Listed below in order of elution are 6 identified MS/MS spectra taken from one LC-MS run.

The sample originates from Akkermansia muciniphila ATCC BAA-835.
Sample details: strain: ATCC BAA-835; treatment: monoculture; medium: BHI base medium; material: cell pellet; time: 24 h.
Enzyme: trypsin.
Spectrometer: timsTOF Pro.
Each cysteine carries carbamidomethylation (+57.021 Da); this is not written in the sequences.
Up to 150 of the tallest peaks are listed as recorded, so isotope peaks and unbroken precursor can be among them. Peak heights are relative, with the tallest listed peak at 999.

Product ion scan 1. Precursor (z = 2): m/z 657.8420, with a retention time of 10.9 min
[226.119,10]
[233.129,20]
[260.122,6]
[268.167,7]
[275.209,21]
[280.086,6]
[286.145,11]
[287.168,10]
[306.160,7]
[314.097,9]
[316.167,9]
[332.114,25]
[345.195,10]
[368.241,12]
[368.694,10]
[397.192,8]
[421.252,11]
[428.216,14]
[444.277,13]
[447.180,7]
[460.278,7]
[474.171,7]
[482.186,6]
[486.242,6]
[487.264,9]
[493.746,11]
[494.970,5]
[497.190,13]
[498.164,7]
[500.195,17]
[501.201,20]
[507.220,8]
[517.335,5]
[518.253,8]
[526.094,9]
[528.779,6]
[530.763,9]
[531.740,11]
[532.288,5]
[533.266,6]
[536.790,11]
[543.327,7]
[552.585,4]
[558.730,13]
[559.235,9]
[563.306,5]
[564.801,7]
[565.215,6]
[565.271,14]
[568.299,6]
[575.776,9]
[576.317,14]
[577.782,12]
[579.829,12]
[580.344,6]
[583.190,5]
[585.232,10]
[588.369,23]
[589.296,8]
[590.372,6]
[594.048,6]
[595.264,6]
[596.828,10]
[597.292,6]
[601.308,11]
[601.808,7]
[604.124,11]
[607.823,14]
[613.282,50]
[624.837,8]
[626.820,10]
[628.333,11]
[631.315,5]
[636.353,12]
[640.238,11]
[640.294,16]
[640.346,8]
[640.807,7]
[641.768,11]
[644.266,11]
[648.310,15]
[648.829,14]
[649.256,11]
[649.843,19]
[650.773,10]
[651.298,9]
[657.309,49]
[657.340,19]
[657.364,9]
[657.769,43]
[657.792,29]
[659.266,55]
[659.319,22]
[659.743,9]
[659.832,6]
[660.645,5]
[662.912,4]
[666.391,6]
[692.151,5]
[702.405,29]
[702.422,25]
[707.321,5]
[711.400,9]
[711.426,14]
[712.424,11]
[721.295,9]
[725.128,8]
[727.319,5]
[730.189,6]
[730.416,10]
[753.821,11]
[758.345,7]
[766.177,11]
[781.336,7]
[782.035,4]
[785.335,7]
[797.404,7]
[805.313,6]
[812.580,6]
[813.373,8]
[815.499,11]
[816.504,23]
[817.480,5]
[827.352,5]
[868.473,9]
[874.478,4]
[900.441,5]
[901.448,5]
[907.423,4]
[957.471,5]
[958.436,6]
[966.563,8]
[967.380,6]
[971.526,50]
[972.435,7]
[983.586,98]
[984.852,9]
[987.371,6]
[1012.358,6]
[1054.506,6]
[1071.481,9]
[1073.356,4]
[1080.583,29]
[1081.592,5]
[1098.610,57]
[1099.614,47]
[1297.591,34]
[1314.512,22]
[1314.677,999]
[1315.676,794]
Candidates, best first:
#1 TDDPALNAELKK: 0.90
Peak labels: 983.586 (y9), 1098.610 (y10), 613.282 (b6), 1099.614 (y10 M+1), 1080.583 (y10-H2O), 332.114 (b3), 702.422 (y6), 588.369 (y5), 275.209 (y2), 500.195 (b5), 815.499 (y7), 314.097 (b3-H2O), 966.563 (y9-NH3), 781.336 (b8-NH3), 482.186 (b5-H2O), 595.264 (b6-H2O), 727.319 (b7), 1081.592 (y10-H2O M+1), 517.335 (y4)

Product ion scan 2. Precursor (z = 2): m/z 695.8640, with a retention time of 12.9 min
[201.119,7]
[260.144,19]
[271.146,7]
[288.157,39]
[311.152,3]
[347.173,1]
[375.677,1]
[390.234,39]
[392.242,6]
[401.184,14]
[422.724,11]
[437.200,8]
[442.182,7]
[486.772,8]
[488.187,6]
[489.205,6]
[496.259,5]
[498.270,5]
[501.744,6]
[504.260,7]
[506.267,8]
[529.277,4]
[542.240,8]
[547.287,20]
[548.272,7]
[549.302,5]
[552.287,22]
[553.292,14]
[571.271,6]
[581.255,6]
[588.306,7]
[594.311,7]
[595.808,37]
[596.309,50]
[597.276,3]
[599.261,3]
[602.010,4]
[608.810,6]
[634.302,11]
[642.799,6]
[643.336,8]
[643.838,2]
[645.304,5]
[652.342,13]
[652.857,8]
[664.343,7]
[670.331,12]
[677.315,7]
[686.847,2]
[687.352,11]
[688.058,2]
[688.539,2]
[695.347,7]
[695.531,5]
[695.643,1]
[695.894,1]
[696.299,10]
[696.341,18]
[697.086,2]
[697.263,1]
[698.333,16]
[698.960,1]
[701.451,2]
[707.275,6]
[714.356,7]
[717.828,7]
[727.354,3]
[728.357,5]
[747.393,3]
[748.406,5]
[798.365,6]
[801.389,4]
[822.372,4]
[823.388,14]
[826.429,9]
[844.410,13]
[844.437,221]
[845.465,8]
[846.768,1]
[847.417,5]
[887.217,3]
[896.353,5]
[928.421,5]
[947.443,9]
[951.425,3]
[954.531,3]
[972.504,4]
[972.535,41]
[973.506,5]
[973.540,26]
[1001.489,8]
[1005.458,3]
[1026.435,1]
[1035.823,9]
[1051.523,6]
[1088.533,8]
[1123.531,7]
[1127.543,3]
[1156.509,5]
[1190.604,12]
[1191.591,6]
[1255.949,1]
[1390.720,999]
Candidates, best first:
#1 SISMKPIEDSGVK: 0.99
Peak labels: 1390.720 (parent), 844.437 (y8), 596.309 (y11++ M+1), 972.535 (y9), 390.234 (y4), 288.157 (b3), 595.808 (y11++), 973.540 (y9 M+1), 552.287 (y10++), 547.287 (b5), 401.184 (b4-H2O), 652.342 (y12++), 1190.604 (y11), 422.724 (y8++), 634.302 (y6), 687.352 (parent-NH3++), 826.429 (y8-H2O), 643.336 (y12-H2O++), 1001.489 (b9), 1088.533 (b10), 486.772 (y9++), 201.119 (b2), 973.506 (a9), 529.277 (b5-H2O), 954.531 (y9-H2O), 599.261 (int. PIEDSG), 747.393 (y7), 1127.543 (b11-H2O), 643.838 (y12-H2O++ M+1), 686.847 (parent-H2O++), 347.173 (int. SMK)

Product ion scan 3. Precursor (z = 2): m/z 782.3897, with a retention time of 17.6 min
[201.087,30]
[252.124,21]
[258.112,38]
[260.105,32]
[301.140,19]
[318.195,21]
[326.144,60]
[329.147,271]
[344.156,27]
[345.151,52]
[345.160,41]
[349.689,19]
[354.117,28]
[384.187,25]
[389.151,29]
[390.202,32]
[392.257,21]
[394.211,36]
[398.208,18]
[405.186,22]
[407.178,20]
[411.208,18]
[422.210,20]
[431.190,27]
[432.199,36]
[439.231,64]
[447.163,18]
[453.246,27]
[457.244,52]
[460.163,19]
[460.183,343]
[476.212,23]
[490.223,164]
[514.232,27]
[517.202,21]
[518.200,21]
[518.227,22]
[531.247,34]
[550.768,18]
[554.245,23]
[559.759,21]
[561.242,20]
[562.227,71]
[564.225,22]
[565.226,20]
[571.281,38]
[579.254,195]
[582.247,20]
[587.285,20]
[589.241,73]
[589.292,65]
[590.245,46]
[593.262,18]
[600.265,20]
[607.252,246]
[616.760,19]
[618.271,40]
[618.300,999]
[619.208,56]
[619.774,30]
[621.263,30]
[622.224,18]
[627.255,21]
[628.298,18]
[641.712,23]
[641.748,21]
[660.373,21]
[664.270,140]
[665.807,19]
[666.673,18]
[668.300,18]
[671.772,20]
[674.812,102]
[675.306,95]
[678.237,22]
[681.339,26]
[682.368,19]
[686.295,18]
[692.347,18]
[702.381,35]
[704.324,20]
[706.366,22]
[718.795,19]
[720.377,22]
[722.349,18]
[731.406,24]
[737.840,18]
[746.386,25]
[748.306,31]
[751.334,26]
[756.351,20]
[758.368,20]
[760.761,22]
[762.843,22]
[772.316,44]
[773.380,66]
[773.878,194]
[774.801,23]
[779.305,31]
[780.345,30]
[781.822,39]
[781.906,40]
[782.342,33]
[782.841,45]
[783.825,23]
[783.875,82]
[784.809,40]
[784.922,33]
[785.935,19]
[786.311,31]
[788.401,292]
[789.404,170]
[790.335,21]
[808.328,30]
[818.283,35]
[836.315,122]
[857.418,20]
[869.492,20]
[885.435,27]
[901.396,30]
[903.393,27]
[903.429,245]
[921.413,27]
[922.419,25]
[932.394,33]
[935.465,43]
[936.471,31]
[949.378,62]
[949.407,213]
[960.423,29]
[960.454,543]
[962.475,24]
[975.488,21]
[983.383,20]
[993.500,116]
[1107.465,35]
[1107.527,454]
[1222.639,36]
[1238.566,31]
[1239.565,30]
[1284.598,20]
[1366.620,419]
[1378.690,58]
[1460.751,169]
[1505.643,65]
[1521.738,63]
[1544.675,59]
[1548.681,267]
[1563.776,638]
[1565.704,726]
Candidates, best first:
#1 NAGTINGFSLVGDGNK: 0.90
Peak labels: 1563.776 (parent), 1107.527 (y11), 773.878 (parent-NH3++), 490.223 (y5), 993.500 (y10), 773.380 (parent-H2O++), 589.292 (y6), 439.231 (b5-H2O), 326.144 (b4-H2O), 1378.690 (y14), 457.244 (b5), 571.281 (b6), 702.381 (y7), 344.156 (b4), 681.339 (y14-NH3++), 975.488 (b10), 628.298 (b7)
Apparently also in the isolation window: AEQMFGNGLPMNTR (2+, m/z 783.36): 201.087 (b2), 329.147 (b3), 460.183 (b4), 607.252 (b5), 618.300 (y5), 664.270 (b6), 788.401 (y7)

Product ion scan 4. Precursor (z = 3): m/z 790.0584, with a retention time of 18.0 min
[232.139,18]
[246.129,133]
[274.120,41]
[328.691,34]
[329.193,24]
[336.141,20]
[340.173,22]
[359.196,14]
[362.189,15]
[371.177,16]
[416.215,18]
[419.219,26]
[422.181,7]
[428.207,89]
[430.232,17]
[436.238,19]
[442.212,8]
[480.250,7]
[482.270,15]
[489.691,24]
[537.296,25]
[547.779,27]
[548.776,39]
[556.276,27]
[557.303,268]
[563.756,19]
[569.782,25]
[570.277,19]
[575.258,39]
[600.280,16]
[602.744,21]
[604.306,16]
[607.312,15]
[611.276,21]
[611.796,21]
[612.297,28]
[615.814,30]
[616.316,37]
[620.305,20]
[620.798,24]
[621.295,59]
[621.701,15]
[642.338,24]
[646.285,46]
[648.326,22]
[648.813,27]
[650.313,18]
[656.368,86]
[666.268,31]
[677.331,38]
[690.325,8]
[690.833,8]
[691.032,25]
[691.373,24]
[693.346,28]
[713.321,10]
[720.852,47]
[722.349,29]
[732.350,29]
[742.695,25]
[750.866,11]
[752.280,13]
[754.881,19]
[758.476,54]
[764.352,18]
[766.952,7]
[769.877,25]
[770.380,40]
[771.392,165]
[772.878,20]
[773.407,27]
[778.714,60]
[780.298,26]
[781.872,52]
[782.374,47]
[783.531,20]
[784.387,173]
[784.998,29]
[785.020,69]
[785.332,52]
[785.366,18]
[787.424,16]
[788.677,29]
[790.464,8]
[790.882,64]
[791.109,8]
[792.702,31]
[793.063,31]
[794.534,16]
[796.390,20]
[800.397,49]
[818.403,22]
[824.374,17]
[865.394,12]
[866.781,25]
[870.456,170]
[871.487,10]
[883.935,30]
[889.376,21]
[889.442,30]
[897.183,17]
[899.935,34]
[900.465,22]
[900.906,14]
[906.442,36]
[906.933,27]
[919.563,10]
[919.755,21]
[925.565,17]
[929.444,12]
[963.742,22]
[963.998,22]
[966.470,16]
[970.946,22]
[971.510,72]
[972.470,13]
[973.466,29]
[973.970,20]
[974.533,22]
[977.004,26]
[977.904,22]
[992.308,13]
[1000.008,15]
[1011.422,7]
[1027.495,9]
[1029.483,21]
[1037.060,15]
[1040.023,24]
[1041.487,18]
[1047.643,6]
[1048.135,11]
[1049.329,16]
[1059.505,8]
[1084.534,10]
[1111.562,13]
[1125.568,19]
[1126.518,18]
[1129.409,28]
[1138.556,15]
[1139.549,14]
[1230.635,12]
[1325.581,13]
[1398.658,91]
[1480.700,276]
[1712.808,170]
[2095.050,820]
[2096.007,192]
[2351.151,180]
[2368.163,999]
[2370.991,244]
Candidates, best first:
#1 CLPAQGHFNLTGTTVDVPVEGR: 0.99
Peak labels: 2368.163 (parent), 2095.050 (y20), 1480.700 (b14-H2O), 557.303 (y5), 784.387 (parent-NH3+++), 1712.808 (b16), 870.456 (y8), 771.392 (y7), 246.129 (a2), 656.368 (y6), 971.510 (y9), 274.120 (b2), 616.316 (y12++ M+1), 906.442 (b17++), 328.691 (y6++), 615.814 (y12++), 612.297 (b11-NH3++ M+1), 648.813 (b12++), 569.782 (b10++), 329.193 (y6++ M+1), 963.998 (y18++), 611.796 (b11-NH3++), 620.305 (b11++), 570.277 (b5), 232.139 (y2), 764.352 (b7), 371.177 (b3), 607.312 (y12-NH3++), 1138.556 (b10), 1111.562 (y11-H2O), 1230.635 (y12), 690.833 (b13-NH3++), 442.212 (b4), 690.325 (b13-H2O++)

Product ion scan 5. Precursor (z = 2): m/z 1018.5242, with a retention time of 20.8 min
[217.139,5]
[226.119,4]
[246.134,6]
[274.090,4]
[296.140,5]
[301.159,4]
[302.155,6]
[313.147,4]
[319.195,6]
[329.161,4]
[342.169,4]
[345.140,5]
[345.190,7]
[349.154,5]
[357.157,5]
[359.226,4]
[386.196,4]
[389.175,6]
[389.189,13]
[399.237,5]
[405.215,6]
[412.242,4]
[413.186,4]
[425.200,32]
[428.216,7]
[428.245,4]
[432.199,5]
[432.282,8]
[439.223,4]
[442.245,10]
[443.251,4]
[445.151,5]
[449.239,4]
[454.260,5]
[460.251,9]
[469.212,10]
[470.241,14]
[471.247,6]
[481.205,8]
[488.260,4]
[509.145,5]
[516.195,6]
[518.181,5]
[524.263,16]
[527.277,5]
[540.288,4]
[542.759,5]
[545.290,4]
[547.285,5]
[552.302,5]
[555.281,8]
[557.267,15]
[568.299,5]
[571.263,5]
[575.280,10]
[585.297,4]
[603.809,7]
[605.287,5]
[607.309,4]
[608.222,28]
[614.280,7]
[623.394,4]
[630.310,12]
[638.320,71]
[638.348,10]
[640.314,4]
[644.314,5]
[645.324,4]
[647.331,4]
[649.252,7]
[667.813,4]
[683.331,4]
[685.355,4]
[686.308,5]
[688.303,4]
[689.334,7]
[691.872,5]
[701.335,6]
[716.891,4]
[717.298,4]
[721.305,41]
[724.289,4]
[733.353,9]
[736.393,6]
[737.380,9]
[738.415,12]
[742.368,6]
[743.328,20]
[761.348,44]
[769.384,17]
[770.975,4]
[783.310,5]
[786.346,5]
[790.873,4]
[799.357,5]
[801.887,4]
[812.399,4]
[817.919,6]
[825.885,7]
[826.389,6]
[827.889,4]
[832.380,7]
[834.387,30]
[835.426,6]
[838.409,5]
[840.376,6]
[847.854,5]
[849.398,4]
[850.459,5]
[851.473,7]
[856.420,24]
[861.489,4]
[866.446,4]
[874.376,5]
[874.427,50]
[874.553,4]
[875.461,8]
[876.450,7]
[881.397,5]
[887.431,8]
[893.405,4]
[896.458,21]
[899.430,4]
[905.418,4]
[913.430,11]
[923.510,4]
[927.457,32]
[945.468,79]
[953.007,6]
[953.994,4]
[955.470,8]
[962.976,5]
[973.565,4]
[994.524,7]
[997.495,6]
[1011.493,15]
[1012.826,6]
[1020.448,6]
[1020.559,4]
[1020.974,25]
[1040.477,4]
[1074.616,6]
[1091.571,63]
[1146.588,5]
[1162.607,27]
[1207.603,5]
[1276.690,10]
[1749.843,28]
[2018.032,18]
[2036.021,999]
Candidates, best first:
#1 MLGSVSGEIAPGSLVNVYDK: 0.90
Peak labels: 2036.021 (parent), 945.468 (b10), 638.320 (y5), 1091.571 (y10), 874.427 (b9), 761.348 (b8), 927.457 (b10-H2O), 425.200 (y3), 1162.607 (y11), 856.420 (b9-H2O), 896.458 (y18++), 743.328 (b8-H2O), 524.263 (y4), 557.267 (b6-H2O), 470.241 (b5-H2O), 389.189 (b4), 638.348 (y12++), 575.280 (b6), 733.353 (a8), 737.380 (y6), 994.524 (y9), 471.247 (b5-H2O M+1), 302.155 (b3), 953.007 (y19++), 217.139 (a2), 850.459 (y7), 226.119 (int. APG), 313.147 (int. APGS)

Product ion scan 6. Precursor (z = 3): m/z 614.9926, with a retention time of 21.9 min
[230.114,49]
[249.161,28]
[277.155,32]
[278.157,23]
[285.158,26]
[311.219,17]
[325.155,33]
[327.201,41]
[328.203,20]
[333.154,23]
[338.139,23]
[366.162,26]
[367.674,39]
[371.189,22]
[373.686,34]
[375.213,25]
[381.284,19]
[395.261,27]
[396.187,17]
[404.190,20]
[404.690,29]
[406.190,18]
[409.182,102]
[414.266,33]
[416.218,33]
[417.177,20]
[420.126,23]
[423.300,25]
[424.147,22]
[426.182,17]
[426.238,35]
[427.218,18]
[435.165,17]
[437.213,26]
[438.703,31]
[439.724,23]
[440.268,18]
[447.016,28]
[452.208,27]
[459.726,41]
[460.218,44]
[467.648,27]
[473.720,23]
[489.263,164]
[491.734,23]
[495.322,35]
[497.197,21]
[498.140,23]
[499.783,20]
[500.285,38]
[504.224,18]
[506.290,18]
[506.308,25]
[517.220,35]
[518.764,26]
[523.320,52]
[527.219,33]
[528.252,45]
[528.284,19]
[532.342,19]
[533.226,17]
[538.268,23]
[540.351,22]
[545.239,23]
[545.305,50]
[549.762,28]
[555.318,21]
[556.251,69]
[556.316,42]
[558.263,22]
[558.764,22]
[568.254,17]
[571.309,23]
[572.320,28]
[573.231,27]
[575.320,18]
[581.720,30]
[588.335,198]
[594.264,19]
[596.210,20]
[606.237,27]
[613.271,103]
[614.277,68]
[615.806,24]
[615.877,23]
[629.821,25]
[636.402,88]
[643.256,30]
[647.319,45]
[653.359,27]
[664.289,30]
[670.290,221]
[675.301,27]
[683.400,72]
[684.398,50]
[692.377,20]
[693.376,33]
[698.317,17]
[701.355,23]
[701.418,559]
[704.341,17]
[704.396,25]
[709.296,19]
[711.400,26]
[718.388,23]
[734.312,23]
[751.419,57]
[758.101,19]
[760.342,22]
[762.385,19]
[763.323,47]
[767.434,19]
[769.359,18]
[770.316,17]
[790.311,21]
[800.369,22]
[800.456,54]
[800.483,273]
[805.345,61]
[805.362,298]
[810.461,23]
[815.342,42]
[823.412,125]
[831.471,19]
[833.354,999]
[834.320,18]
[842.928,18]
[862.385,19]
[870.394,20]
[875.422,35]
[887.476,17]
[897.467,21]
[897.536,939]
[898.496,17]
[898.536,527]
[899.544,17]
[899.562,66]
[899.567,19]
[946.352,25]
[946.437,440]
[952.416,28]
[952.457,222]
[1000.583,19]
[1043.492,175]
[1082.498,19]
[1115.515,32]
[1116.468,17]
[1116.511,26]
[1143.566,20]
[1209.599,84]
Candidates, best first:
#1 AAEHFGGYLPVIVNLDK: 0.99
Peak labels: 833.354 (b8), 897.536 (y8), 701.418 (y6), 898.536 (y8 M+1), 946.437 (b9), 805.362 (a8), 800.483 (y7), 670.290 (b7), 588.335 (y5), 1043.492 (b10), 489.263 (y4), 613.271 (b6), 409.182 (b4), 636.402 (int. PVIVNL), 683.400 (y6-H2O), 556.251 (b5), 614.277 (b6 M+1), 523.320 (int. PVIVN), 684.398 (y6-H2O M+1), 528.252 (a5), 815.342 (b8-H2O), 327.201 (int. IVN), 473.720 (b9++), 571.309 (y5-NH3), 417.177 (b8++), 328.203 (int. IVN M+1), 440.268 (y8-H2O++), 899.544 (y8 M+2)
Apparently also in the isolation window: LYEMFMGPLK (2+, m/z 614.81): 277.155 (b2), 545.305 (y5), 692.377 (y6), 823.412 (y7), 952.457 (y8), 1082.498 (b9), 1115.515 (y9)